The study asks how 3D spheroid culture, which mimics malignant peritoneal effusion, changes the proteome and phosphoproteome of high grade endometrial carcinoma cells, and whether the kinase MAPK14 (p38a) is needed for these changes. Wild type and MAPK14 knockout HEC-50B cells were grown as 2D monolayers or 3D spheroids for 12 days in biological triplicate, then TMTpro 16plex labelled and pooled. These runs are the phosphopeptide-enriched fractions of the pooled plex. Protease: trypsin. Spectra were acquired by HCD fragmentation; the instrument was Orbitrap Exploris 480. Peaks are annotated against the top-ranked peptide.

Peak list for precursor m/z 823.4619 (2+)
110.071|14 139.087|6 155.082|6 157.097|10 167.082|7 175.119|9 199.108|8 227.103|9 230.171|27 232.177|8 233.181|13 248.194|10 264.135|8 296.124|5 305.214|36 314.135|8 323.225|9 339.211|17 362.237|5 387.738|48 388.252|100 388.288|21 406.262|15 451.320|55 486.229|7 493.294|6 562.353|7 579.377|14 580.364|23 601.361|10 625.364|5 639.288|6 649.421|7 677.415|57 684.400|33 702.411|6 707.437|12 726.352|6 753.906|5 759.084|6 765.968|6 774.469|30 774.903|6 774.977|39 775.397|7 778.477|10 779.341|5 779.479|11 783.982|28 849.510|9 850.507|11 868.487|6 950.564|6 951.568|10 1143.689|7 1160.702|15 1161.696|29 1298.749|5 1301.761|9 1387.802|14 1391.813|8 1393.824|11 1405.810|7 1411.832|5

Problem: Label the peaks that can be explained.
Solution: 451.32 -> y1, 579.38 -> y2, 707.44 -> y3, 778.48 -> y4, 849.51 -> y5, 950.56 -> y6, 1160.70 -> y8, 486.23 -> b1, 562.35 -> y2-NH3, 1143.69 -> y8-NH3, 774.47 -> p-H3PO4++, 305.21 -> intact tag, 774.98 -> p-H3PO4++ iso1

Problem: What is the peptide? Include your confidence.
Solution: (tmtpro)-T(ph)PLTAAQQK(tmtpro)
Match probability: 0.99
Other candidates: none

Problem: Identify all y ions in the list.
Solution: y1, y2, y3, y4, y5, y6 and y8.

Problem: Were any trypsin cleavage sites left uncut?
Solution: Missed cleavages: none.

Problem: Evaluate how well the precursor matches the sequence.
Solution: Computed m/z 823.4621, giving -0.3 ppm error.